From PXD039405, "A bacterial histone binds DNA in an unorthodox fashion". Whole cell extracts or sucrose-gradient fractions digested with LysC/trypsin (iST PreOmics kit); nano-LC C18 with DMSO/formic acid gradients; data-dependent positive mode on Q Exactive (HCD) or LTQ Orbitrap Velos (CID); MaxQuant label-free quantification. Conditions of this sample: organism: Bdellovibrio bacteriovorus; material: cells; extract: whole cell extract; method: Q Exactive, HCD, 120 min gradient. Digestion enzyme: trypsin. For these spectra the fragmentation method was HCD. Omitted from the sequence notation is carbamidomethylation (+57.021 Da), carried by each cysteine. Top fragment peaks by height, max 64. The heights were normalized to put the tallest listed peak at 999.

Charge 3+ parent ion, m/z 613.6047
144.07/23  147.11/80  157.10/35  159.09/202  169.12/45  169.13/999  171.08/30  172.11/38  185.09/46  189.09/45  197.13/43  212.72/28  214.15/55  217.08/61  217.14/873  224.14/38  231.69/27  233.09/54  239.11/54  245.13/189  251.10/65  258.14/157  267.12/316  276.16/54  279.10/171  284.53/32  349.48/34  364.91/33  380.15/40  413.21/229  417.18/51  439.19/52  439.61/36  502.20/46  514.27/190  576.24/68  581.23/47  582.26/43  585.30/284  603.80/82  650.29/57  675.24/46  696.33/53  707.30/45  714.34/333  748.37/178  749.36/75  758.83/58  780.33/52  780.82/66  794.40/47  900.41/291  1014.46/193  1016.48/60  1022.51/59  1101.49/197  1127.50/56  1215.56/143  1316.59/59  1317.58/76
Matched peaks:
147.11 y1 +K
276.16 y2 +E
413.21 y3 +H
514.27 y4 +T
585.30 y5 +A
714.34 y6 +E
900.41 y7 +W
1014.46 y8 +N
1101.49 y9 +S
1215.56 y10 +N
1316.59 y11 +T
245.13 b2 +IM
258.14 y2-H2O
696.33 y6-H2O
650.29 y11-NH3++
707.30 y12-H2O++
217.14 a2
189.09 int. DT-CO
217.08 int. DT
239.11 int. TH
251.10 int. YD-CO
279.10 int. YD
380.15 int. YDT
439.19 int. EATH
502.20 int. NSNW
159.09 W immonium
Peptide matches:
1) IMYDTNSNWEATHEK (prob. 0.99)
Calculated monoisotopic mass: 1837.7941 Da; Precursor mass error: -1.0 ppm; Bonds covered: 12 of 14; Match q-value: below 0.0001; Source protein: Ion channel protein Tsx (B9G79_03140, A0A1Z3N585); Organism: Bdellovibrio bacteriovorus; Observed mass: 1837.792 Da